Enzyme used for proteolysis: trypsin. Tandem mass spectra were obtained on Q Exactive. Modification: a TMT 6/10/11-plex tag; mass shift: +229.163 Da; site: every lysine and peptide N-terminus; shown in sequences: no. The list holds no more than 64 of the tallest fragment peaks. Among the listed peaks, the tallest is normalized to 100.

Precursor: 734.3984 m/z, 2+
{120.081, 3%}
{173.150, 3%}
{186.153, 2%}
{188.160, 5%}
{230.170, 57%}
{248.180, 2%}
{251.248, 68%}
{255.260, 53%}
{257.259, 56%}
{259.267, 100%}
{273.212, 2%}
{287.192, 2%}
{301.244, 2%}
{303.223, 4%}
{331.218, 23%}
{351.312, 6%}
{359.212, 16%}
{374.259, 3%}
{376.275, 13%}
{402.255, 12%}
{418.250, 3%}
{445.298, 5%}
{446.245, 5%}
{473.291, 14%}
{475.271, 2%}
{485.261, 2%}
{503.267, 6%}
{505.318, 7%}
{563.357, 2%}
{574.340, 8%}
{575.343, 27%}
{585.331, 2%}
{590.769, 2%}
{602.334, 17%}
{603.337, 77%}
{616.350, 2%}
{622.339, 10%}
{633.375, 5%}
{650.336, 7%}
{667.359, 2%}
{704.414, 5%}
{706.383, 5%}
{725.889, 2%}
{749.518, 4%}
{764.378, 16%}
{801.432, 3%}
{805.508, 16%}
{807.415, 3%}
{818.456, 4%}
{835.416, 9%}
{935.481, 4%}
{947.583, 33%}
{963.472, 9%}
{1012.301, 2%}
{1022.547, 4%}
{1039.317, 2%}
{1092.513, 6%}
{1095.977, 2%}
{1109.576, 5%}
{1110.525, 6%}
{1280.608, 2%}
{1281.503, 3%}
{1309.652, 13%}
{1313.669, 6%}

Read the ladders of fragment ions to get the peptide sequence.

The 2+ precursor ion, m/z 734.3984, has neutral mass 1466.782 Da.

In the y series, reading runs from the C-terminus and begins at water plus a proton (19.018):
y1 376.275: +357.257 = K(+229.16)
y2 505.318: +129.043 = E
y3 633.375: +128.057 = Q
y4 704.414: +71.039 = A
y5 818.456: +114.042 = N
y7 1022.547: +204.091 = a gap, perhaps F + G
y8 1109.576: +87.029 = S
Last y -> MH+ (whole peptide): 358.21 = E with the terminal +229.16

The b-ion series, read from the N-terminus, with a start of 1.007 (one proton):
b1 359.212: +358.205 = E with the terminal +229.16
b2 446.245: +87.033 = S
b3 503.267: +57.022 = G
b4 650.336: +147.069 = F
b5 764.378: +114.042 = N
b6 835.416: +71.038 = A
b7 963.472: +128.056 = Q
b8 1092.513: +129.041 = E
MH+ minus water minus the last b ion: 357.27 = K(+229.16)

The match is ESGFNAQEK (calculated mass 1466.777 Da).

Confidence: high, 99%
Assigned peaks: 230.170 cleaved tag, 331.218 a1, 359.212 b1, 764.378 b5, 376.275 y1, 622.339 a4, 963.472 b7, 835.416 b6, 505.318 y2, 650.336 b4, 1092.513 b8, 503.267 b3, 633.375 y3, 1109.576 y8, 446.245 b2, 704.414 y4, 818.456 y5, 935.481 a7, 1022.547 y7, 807.415 a6, 120.081 immonium F, 418.250 a2, 801.432 y5-NH3, 616.350 y3-NH3, 725.889 p-NH3++, 475.271 a3